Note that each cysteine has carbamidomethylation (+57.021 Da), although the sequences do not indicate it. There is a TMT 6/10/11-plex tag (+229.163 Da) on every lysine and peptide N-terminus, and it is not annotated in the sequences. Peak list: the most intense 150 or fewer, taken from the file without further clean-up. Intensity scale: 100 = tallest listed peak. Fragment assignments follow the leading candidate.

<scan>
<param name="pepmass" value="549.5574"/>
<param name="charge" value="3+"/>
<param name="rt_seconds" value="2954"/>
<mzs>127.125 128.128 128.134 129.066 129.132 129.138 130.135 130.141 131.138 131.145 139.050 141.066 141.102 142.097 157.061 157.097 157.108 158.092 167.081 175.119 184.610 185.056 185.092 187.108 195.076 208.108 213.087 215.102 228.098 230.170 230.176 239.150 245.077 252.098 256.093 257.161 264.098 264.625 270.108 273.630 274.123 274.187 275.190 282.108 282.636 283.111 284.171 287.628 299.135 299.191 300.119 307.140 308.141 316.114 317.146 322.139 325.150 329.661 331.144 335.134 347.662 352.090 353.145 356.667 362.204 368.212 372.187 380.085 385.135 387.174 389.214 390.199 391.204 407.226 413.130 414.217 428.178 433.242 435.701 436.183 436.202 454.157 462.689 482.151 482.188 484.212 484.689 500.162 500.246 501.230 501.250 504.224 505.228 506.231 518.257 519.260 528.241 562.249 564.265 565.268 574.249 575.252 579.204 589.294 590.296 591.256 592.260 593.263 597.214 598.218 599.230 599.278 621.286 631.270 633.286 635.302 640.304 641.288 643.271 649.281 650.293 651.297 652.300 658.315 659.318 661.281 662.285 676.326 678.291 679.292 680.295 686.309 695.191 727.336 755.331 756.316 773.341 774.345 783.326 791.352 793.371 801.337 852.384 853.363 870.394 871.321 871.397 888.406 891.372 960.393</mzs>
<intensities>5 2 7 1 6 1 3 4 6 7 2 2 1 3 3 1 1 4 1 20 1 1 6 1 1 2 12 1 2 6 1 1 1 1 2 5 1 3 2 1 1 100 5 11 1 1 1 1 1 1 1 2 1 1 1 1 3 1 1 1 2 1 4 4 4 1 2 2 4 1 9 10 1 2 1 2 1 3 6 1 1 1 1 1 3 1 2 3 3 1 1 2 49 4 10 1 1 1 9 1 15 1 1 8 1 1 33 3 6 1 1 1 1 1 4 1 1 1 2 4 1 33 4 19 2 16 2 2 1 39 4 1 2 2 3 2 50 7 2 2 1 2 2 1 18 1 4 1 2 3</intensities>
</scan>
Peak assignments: 175.119 y1 | 274.187 y2 | 389.214 y3 | 518.257 y4 | 589.294 y5 | 871.321 y7 | 484.689 y8^2+ | 390.199 b1 | 505.228 b2 | 592.260 b3 | 679.292 b4 | 891.372 b6 | 157.108 y1-H2O | 158.092 y1-NH3 | 257.161 y2-NH3 | 372.187 y3-NH3 | 500.246 y4-H2O | 501.230 y4-NH3 | 658.315 y6-H3PO4 | 329.661 y6-H3PO4^2+ | 773.341 y7-H3PO4 | 387.174 y7-H3PO4^2+ | 870.394 y8-H3PO4 | 435.701 y8-H3PO4^2+ | 574.249 b3-H2O | 661.281 b4-H2O | 960.393 b7-H3PO4 | 362.204 a1 | 564.265 a3 | 651.297 a4 | 157.097 int(SP-CO) | 167.081 int(SP-H2O) | 185.092 int(SP) | 187.108 int(DV-CO) | 213.087 int(PD) | 215.102 int(DV) | 245.077 int(ED) | 282.108 int(SPD-H2O) | 300.119 int(SPD) | 316.114 int(AED) | 380.085 int(PDS[Phospho]) | 695.191 int(PDS[Phospho]AED) | 230.170 tag ion | 127.125 reporter | 128.128 reporter | 128.134 reporter | 129.132 reporter | 129.138 reporter | 130.135 reporter | 130.141 reporter | 131.138 reporter | 131.145 reporter | 275.190 y2 isotope | 283.111 int(SPD-H2O) isotope | 391.204 b1 isotope | 436.202 y8-H3PO4^2+ isotope | 501.250 y4-H2O isotope | 506.231 b2 isotope | 519.260 y4 isotope | 565.268 a3 isotope | 575.252 b3-H2O isotope | 590.296 y5 isotope | 593.263 b3 isotope | 652.300 a4 isotope | 659.318 y6-H3PO4 isotope | 662.285 b4-H2O isotope | 680.295 b4 isotope | 774.345 y7-H3PO4 isotope | 871.397 y8-H3PO4 isotope
What it could be:
- CDSSPDS[Phospho]AEDVR - 99%
Modified residues: phosphorylation on S7
Observed mass: 1645.650 Da

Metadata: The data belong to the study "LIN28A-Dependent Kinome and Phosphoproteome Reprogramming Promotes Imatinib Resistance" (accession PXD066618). Sampled organism(s): Homo sapiens. Recorded for this sample: material: cells; medium: IMDM with GlutaMAX and 10% fetal bovine serum; extract: pSer/pThr phosphopeptides (Ti4+-IMAC). The digestion used trypsin. The instrument in this experiment was Q Exactive Plus; ions were fragmented by HCD.